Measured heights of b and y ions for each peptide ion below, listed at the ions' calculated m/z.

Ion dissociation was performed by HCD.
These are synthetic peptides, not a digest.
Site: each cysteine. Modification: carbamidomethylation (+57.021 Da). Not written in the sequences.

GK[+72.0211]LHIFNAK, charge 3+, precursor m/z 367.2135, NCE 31
147.113 (0.30) (y1),
218.150 (0.20) (y2),
240.134 (0.05) (y4^2),
254.648 (0.07) (b4^2),
258.145 (0.29) (b2),
296.676 (0.07) (y5^2),
311.190 (0.02) (b5^2),
332.193 (0.22) (y3),
365.206 (1.00) (y6^2),
371.229 (0.07) (b3),
384.724 (0.01) (b6^2),
421.748 (0.70) (y7^2),
441.745 (0.02) (b7^2),
477.264 (0.01) (b8^2),
479.261 (0.67) (y4),
521.806 (0.19) (y8^2),
592.345 (0.75) (y5),
621.372 (0.06) (b5),
729.404 (0.13) (y6),
768.440 (0.07) (b6),
842.488 (0.01) (y7),
882.483 (0.05) (b7)

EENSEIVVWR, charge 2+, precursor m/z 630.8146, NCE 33
175.119 (0.63) (y1),
259.092 (0.20) (b2),
361.198 (0.44) (y2),
373.135 (0.04) (b3),
401.235 (0.05) (y6^2),
460.167 (0.05) (b4),
460.267 (0.62) (y3),
559.335 (1.00) (y4),
589.210 (0.03) (b5),
672.419 (0.98) (y5),
801.462 (0.47) (y6),
888.494 (0.49) (y7),
1002.537 (0.60) (y8)

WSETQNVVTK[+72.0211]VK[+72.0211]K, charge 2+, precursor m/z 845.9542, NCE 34
147.113 (0.45) (y1),
274.119 (0.27) (b2),
347.229 (0.87) (y2),
446.297 (0.37) (y3),
504.209 (0.14) (b4),
646.413 (0.30) (y4),
747.461 (1.00) (y5),
846.529 (1.00) (y6),
945.598 (0.49) (y7),
1059.641 (0.69) (y8),
1187.699 (0.24) (y9),
1288.747 (0.37) (y10),
1504.822 (0.18) (y12)

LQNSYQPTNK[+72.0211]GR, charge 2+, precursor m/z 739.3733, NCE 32
175.119 (0.03) (y1),
232.140 (0.08) (y2),
242.150 (0.45) (b2),
356.193 (0.09) (b3),
372.704 (0.01) (y6^2),
432.257 (0.06) (y3),
436.733 (0.01) (y7^2),
443.225 (0.04) (b4),
546.299 (0.05) (y4),
606.288 (0.05) (b5),
647.347 (0.03) (y5),
682.831 (0.01) (y11^2),
734.347 (0.03) (b6),
744.400 (1.00) (y6),
872.458 (0.36) (y7),
1035.522 (0.19) (y8),
1122.554 (0.16) (y9),
1236.597 (0.41) (y10),
1303.628 (0.01) (b11),
1364.655 (0.01) (y11)

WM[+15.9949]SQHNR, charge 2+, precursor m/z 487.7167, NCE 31
175.119 (0.16) (y1),
289.162 (0.17) (y2),
321.159 (0.03) (y5^2),
334.122 (0.16) (b2),
343.639 (0.01) (b5^2),
394.677 (0.17) (y6^2),
421.154 (0.03) (b3),
426.221 (0.18) (y3),
549.213 (0.01) (b4),
554.279 (0.10) (y4),
641.311 (1.00) (y5),
788.347 (0.20) (y6),
800.314 (0.01) (b6)

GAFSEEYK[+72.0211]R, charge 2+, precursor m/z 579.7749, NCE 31
129.066 (0.19) (b2),
175.119 (0.37) (y1),
276.134 (0.11) (b3),
363.166 (0.04) (b4),
375.235 (0.15) (y2),
398.695 (0.01) (y5^2),
442.211 (0.06) (y6^2),
492.209 (0.05) (b5),
515.746 (0.05) (y7^2),
538.298 (0.36) (y3),
551.264 (0.01) (y8^2),
621.251 (0.01) (b6),
667.341 (0.59) (y4),
796.384 (0.49) (y5),
883.416 (1.00) (y6),
984.431 (0.03) (b8),
1030.484 (0.20) (y7)

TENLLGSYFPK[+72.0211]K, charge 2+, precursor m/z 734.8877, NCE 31
147.113 (0.07) (y1),
231.098 (0.39) (b2),
345.140 (0.54) (b3),
347.229 (0.10) (y2),
444.282 (1.00) (y3),
458.225 (0.23) (b4),
506.279 (0.01) (y8^2),
562.821 (0.01) (y9^2),
571.309 (0.03) (b5),
591.350 (0.18) (y4),
619.843 (0.01) (y10^2),
628.330 (0.01) (b6),
715.362 (0.01) (b7),
754.413 (0.06) (y5),
841.445 (0.07) (y6),
878.425 (0.01) (b8),
898.467 (0.50) (y7),
1011.551 (0.29) (y8),
1025.494 (0.01) (b9),
1124.635 (0.05) (y9),
1238.678 (0.07) (y10),
1322.663 (0.01) (b11),
1367.721 (0.01) (y11)

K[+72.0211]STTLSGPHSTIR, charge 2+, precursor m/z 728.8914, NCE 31
175.119 (1.00) (y1),
288.155 (0.12) (b2),
389.203 (0.09) (b3),
389.251 (0.04) (y3),
476.283 (0.04) (y4),
484.270 (0.08) (y9^2),
490.251 (0.04) (b4),
534.793 (0.03) (y10^2),
585.317 (0.06) (y11^2),
603.335 (0.01) (b5),
628.833 (0.05) (y12^2),
710.394 (0.05) (y6),
767.416 (0.17) (y7),
854.448 (0.34) (y8),
967.532 (0.10) (y9),
981.500 (0.01) (b9),
1068.532 (0.06) (b10),
1068.580 (0.10) (y10),
1169.627 (0.14) (y11),
1256.659 (0.07) (y12)

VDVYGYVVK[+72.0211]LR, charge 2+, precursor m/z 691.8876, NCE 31
175.119 (0.22) (y1),
215.103 (0.56) (b2),
288.203 (0.10) (y2),
314.171 (0.38) (b3),
343.732 (0.01) (y5^2),
488.319 (0.19) (y3),
534.256 (0.04) (b5),
535.306 (0.01) (y8^2),
548.290 (0.01) (b9^2),
587.388 (0.36) (y4),
604.832 (0.01) (b10^2),
642.353 (0.01) (y10^2),
686.456 (0.43) (y5),
697.319 (0.04) (b6),
796.388 (0.02) (b7),
849.519 (0.27) (y6),
906.541 (1.00) (y7),
1069.604 (0.75) (y8),
1168.672 (0.09) (y9),
1208.656 (0.01) (b10),
1283.699 (0.08) (y10)